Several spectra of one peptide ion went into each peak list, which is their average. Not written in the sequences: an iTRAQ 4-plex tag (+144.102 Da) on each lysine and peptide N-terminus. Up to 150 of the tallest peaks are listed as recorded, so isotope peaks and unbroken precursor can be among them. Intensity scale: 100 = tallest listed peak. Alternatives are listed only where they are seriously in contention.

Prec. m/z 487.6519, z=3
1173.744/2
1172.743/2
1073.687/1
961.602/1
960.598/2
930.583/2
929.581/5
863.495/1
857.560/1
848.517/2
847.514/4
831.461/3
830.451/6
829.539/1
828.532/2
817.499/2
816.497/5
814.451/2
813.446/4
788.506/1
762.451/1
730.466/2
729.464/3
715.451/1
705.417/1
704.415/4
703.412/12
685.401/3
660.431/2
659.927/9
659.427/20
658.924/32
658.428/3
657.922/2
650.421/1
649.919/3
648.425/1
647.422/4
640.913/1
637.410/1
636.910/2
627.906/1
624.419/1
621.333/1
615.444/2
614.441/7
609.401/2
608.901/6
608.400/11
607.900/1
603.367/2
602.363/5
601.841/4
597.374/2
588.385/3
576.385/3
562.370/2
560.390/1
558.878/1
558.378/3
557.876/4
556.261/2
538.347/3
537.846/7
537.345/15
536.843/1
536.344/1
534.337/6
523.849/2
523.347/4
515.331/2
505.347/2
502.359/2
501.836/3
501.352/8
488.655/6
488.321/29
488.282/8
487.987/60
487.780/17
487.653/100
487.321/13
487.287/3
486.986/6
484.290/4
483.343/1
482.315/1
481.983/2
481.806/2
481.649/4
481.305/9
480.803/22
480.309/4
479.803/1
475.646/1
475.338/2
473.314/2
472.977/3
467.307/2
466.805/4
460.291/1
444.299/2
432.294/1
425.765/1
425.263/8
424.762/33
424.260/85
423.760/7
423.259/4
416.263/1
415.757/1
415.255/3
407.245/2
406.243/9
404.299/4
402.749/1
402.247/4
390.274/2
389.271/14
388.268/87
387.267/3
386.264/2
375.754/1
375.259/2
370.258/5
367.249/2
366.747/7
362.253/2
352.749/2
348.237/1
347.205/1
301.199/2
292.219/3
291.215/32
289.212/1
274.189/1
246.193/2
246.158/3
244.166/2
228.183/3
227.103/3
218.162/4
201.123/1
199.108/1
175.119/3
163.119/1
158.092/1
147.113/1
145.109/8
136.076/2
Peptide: TTLKDILPK, probability 0.99
Chemical formula: C59[13C]9H121N14[15N]3O17; Intensity explained: 66%; Bonds covered: 8 of 8; Residues whose order the peaks leave open: none
Marked peaks: p+++ 487.653 | y2+ 388.268 | b5++ 424.260 | p+++ 13C 487.987 | b5++ 13C 424.762 | y1+ 291.215 | p+++ 13C2 488.321 | b6++ 480.803 | b7++ 537.345 | y2+ 13C 389.271 | y8++ 608.400 | b6++ 13C 481.305 | y3+ 501.352 | b5++ 13C2 425.263 | tag ion 145.109 | y4+ 614.441 | b7++ 13C 537.846 | b4++ 366.747 | y8++ 13C 608.901 | p+++ 13C3 488.655 | int TLKD 602.363 | y2-H2O+ 370.258 | y7++ 557.876 | p-H2O+++ 481.649 | b5+ 847.514 | a1+ 218.162 | y1+ 13C 292.219 | b5-H2O++ 415.255 | y5+ 729.464 | y7++ 13C 558.378 | b1+ 246.158 | b7++ 13C2 538.347 | b6++ 13C2 481.806 | y8++ 13C2 609.401 | y3+ 13C 502.359 | y4+ 13C 615.444 | p-H2O+++ 13C 481.983 | b6+ 960.598 | b4++ 13C 367.249 | y2+ 13C2 390.274 | int TLKD 13C 603.367 | y5+ 13C 730.466 | b5+ 13C 848.517 | p-H2O+++ 13C2 482.315 | b3+ 460.291 | y3-H2O+ 483.343 | b2+ 347.205 | b7+ 1073.687 | a3+ 432.294 | b5++ 13C3 425.765 | y1-NH3+ 274.189 | b6+ 13C 961.602 | b5-H2O++ 13C 415.757 | y7++ 13C2 558.878

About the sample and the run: Species of origin: Plasmodium falciparum. Fragmentation: HCD.